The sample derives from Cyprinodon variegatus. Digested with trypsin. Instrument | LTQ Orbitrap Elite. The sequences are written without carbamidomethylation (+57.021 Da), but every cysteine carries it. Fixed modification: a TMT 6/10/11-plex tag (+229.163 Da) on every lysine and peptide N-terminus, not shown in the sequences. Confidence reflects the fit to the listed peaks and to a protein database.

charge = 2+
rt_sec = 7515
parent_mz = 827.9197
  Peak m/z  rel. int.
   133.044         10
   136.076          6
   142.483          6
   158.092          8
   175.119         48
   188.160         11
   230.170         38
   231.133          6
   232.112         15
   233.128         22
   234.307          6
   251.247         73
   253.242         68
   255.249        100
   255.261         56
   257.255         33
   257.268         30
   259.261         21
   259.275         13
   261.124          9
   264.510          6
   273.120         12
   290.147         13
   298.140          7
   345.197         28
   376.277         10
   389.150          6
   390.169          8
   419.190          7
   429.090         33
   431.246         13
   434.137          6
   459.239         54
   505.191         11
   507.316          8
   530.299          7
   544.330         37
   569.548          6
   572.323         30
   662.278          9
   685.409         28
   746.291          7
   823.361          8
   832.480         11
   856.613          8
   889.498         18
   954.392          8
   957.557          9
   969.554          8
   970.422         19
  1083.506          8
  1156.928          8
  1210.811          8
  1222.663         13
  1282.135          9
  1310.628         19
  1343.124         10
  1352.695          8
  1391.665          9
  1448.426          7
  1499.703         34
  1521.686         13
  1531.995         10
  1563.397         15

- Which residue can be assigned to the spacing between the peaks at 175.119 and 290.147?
  The spacing of 115.028 matches aspartate (D), whose residue mass is 115.027.

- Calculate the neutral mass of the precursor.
  1653.825 Da, calculated as (m/z − 1.00728) × 2.

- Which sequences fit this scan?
  DNILFGSPYEDR, very high, 99%

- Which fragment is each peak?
  m/z 136.08: imm. Y
m/z 158.09: y1-17
m/z 175.12: y1
m/z 230.17: cleaved tag
m/z 273.12: y2-17
m/z 290.15: y2
m/z 345.20: b1
m/z 390.17: PYE internal
m/z 419.19: y3
m/z 431.25: a2
m/z 459.24: b2
m/z 505.19: PYED internal
m/z 544.33: a3
m/z 572.32: b3
m/z 662.28: y5-17
m/z 685.41: b4
m/z 823.36: y7
m/z 832.48: b5
m/z 889.50: b6
m/z 970.42: y8
m/z 1083.51: y9
m/z 1310.63: y11